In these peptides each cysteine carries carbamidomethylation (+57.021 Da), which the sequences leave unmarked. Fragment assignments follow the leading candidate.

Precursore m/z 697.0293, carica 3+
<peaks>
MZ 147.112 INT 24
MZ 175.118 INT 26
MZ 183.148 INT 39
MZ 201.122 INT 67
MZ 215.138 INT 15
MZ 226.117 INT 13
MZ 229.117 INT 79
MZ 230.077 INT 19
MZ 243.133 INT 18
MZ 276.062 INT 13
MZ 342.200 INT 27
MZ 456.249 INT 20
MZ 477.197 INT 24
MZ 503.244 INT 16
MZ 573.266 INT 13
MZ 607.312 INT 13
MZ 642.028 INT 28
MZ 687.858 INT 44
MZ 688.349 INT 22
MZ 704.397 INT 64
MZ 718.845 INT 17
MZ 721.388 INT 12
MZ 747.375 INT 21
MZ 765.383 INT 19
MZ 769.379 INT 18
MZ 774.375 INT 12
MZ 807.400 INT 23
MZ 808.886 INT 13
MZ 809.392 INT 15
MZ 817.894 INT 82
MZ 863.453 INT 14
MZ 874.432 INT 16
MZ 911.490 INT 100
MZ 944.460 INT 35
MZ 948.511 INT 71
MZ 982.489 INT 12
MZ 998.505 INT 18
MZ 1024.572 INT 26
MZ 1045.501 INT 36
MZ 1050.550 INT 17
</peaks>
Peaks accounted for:
- y14 2+, 817.89
- b2, 229.12
- a2, 201.12
- y9, 1045.50
- y8, 944.46
- b3, 342.20
- y1, 175.12
- internal-PTYD, 477.20
- y7, 807.40
- y13 2+, 769.38
- y12 2+, 718.85
- y15 2+, 874.43
- y14-NH3 2+, 809.39
- y14-H2O 2+, 808.89
Assignment: DIILPTYDITHSTLEAMR
Confidence: 99%
Competing matches: none
Modifications: none | Formula: C92H149N23O30S | Calculated mass: 2088.0561 Da | Explained intensity: 41% | Cleavages seen: 9 of 17

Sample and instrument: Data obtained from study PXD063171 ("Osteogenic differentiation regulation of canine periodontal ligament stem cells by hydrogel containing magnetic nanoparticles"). The sample was taken from Canis lupus lupus. Protein digestion was performed with trypsin. Instrument = Q Exactive.